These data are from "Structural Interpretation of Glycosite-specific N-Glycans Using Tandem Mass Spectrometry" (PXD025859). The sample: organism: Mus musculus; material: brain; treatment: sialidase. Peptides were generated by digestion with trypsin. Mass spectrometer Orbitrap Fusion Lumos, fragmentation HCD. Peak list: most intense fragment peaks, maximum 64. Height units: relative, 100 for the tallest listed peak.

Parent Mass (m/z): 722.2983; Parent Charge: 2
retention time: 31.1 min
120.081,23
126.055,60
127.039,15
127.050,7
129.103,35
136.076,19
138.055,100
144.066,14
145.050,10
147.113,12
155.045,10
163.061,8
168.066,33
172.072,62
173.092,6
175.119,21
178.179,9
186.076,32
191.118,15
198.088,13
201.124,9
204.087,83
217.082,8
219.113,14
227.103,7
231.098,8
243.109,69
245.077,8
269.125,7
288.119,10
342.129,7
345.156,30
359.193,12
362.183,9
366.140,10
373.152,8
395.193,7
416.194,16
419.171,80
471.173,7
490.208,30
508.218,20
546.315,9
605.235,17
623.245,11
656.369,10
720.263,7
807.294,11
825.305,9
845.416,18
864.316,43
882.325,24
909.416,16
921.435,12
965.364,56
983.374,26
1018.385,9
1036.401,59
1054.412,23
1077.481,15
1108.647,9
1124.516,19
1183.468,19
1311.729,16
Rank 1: no reliable match